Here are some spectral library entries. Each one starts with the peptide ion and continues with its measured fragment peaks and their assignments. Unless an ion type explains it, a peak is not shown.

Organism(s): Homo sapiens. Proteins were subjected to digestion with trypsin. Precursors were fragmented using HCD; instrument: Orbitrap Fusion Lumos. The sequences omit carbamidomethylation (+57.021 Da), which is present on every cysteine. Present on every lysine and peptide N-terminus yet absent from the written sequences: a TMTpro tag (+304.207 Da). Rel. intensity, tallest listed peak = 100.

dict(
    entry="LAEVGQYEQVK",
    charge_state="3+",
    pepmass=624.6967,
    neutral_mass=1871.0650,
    mz=np.array([136.076, 186.087, 201.087, 240.098, 258.108, 265.118, 285.155, 293.113, 305.214, 390.303, 403.161, 418.298, 421.171, 451.320, 489.335, 550.388, 590.383, 618.378, 660.436, 661.420, 678.446, 689.451, 699.436, 717.446, 774.467, 789.479, 807.489, 874.532, 884.515, 902.526, 970.551, 1065.588, 1194.631]),
    intensity=np.array([46, 8, 2, 9, 3, 9, 5, 13, 6, 4, 2, 16, 6, 100, 18, 48, 7, 94, 4, 16, 25, 5, 4, 46, 27, 6, 16, 12, 3, 70, 8, 7, 8]),
    ann=["imm Y", "internal GQ", "internal AE", "internal EQ-H2O", "internal EQ", "internal YE-CO", "internal VGQ", "internal YE", "whole tag", "a1", "internal QYE-H2O", "b1", "internal QYE", "y1", "b2", "y2", "a3", "b3", "y3-H2O", "y3-NH3", "y3", "a4", "b4-H2O", "b4", "b5", "y4-H2O", "y4", "a6", "b6-H2O", "b6", "y5", "b7", "b8"]
)
Match probability: 99%

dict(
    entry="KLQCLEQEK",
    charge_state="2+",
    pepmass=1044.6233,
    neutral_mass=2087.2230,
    mz=np.array([305.214, 451.320, 580.363, 691.392, 708.421, 709.520, 737.516, 754.939, 819.460, 837.462, 850.600, 950.548, 950.667, 978.659, 1035.614, 1110.579, 1138.687, 1221.615, 1238.634, 1251.774, 1351.719, 1380.816, 1508.874, 1609.931, 1637.915]),
    intensity=np.array([40, 85, 37, 25, 46, 23, 100, 21, 27, 41, 63, 29, 13, 74, 40, 56, 36, 21, 37, 38, 83, 92, 42, 14, 29]),
    ann=["whole tag", "y1", "y2", "y3-NH3", "y3", "a1", "b1", "b7 2+", "b8 2+", "y4", "b2", "y5", "a3", "b3", "parent-H2O 2+", "y6", "b4", "y7-NH3", "y7", "b5", "y8", "b6", "b7", "a8", "b8"]
)
Match probability: 99%

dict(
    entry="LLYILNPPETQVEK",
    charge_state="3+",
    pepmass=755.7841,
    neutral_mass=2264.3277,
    mz=np.array([136.075, 195.112, 199.107, 227.102, 228.134, 230.113, 305.214, 310.139, 324.155, 328.150, 390.303, 418.298, 425.202, 438.197, 451.319, 456.208, 503.388, 531.382, 553.261, 555.275, 558.814, 562.352, 567.819, 580.362, 607.340, 607.840, 616.346, 652.329, 666.451, 679.431, 694.446, 779.535, 789.477, 790.464, 807.530, 892.621, 908.537, 920.614, 1006.661, 1019.568, 1034.656, 1037.578, 1134.631, 1231.685]),
    intensity=np.array([8, 4, 4, 7, 6, 3, 7, 4, 15, 3, 6, 30, 8, 3, 35, 6, 3, 47, 14, 3, 4, 7, 10, 61, 8, 8, 96, 8, 8, 36, 100, 8, 3, 5, 79, 3, 17, 46, 9, 3, 49, 5, 22, 14]),
    ann=["imm Y", "internal PP", "internal PE-CO", "internal PE", "internal LN", "internal TQ", "whole tag", "internal PET-H2O", "internal PPE", "internal PET", "a1", "b1", "internal PPET", "internal NPPE", "y1", "internal PETQ", "a2", "b2", "internal PPETQ", "internal PETQV", "y7-H2O 2+", "y2-H2O", "y7 2+", "y2", "y8-H2O 2+", "y8-H2O 2+ 13C", "y8 2+", "internal PPETQV", "a3", "y3", "b3", "a4", "y4-H2O", "y4-NH3", "b4", "a5", "y5", "b5", "a6", "y6-H2O", "b6", "y6", "y7", "y8"]
)
Match probability: 99%

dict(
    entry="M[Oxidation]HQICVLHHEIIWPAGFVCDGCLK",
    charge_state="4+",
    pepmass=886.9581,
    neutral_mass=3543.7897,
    mz=np.array([110.071, 120.081, 159.091, 226.118, 276.064, 305.214, 333.085, 359.187, 373.186, 451.319, 472.255, 535.936, 536.269, 564.403, 573.630, 611.325, 611.659, 670.349, 673.351, 705.702, 706.036, 724.433, 738.879, 739.380, 781.455, 803.399, 803.901, 859.942, 860.443, 896.481, 916.484, 916.985, 1009.522, 1010.024, 1056.511, 1155.580, 1202.631, 1339.691, 1340.690]),
    intensity=np.array([6, 25, 14, 24, 13, 6, 14, 6, 12, 100, 7, 11, 16, 60, 13, 10, 13, 10, 7, 6, 10, 20, 10, 12, 38, 37, 41, 39, 52, 29, 52, 80, 25, 41, 40, 9, 8, 6, 7]),
    ann=["imm H", "imm F", "imm W", "internal PAG", "internal CD", "whole tag", "internal CDG", "b3 2+", "internal PAGF", "y1", "internal PAGFV", "b10 3+", "b6-H2O 2+", "y2", "b11 3+", "b12 3+", "b12 3+ 13C", "b8 2+", "b13 3+", "b14 3+", "b14 3+ 13C", "y3", "b9 2+", "b9 2+ 13C", "y4", "b10 2+", "b10 2+ 13C", "b11 2+", "b11 2+ 13C", "y5", "b12 2+", "b12 2+ 13C", "b13 2+", "b13 2+ 13C", "y6", "y7", "b7", "b8", "b8 13C"]
)
Match probability: 99%